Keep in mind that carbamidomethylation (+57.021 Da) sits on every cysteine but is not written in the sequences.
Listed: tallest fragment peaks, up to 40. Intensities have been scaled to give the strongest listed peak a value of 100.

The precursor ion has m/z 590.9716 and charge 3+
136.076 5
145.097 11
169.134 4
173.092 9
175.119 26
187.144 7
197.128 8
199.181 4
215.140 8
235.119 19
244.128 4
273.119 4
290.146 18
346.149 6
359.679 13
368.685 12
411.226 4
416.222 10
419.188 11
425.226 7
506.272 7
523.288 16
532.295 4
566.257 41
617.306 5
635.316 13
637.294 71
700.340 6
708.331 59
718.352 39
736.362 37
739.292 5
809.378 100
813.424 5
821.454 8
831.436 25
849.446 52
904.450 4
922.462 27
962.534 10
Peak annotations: {"175.119": "y1 +R", "290.146": "y2 +D", "419.188": "y3 +E", "566.257": "y4 +F", "637.294": "y5 +A", "708.331": "y6 +A", "809.378": "y7 +T", "922.462": "y8 +I", "235.119": "b2 +PH", "506.272": "b5 +TGL", "635.316": "b6 +E", "736.362": "b7 +T", "368.685": "b7^2", "849.446": "b8 +L", "425.226": "b8^2", "962.534": "b9 +I", "532.295": "b10^2 +T", "273.119": "y2-NH3", "904.450": "y8-H2O", "617.306": "b6-H2O", "718.352": "b7-H2O", "359.679": "b7-H2O^2", "831.436": "b8-H2O", "416.222": "b8-H2O^2", "523.288": "b10-H2O^2", "821.454": "a8", "145.097": "internal-TA-CO", "173.092": "internal-TA", "187.144": "internal-TL-CO", "197.128": "internal-TL-H2O", "215.140": "internal-TL", "244.128": "internal-TAA"}
Ranking:
* PHTGLETLITAAFEDR 98%
Formula: C78H123N21O26
Monoisotopic mass: 1769.8948 Da
Error: -1.0 ppm
Share of listed intensity explained: 95%
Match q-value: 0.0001
From protein: 2,3,4,5-tetrahydropyridine-2,6-dicarboxylate N-succinyltransferase (dapD, A0A9W6GT98)
Protein positions: 2-17
Precursor neutral mass: 1769.893 Da
Stretches of unproven order: P1-H2, T3-L5

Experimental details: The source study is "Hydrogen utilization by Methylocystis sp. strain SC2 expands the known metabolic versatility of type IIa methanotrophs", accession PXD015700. Sample: Methylocystis hydrogenophila. Recorded for this sample: strain: SC2; material: cells. Protease used: trypsin. Instrument | Q Exactive.